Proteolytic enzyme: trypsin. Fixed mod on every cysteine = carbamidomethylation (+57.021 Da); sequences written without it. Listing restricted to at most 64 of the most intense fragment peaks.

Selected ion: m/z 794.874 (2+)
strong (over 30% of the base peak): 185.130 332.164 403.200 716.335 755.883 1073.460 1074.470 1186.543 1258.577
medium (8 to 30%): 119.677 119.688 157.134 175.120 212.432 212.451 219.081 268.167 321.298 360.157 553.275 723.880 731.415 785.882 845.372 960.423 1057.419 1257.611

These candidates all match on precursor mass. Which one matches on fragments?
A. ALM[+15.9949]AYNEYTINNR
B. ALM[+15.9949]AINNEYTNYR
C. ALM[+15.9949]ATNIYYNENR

It is B, ALM[+15.9949]AINNEYTNYR. Matched b and y ions per candidate: 6 for A, 9 for B and 5 for C.

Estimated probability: 99%
Labelled peaks: 157.134 is a2 | 175.120 is y1 | 185.130 is b2 | 219.081 is internal M[+15.9949]A | 268.167 is b3-CH4SO | 332.164 is b3 | 403.200 is b4 | 553.275 is y4 | 716.335 is y5 | 785.882 is precursor-H2O++ | 845.372 is y6 | 1073.460 is y8 | 1074.470 is y8 isotope | 1186.543 is y9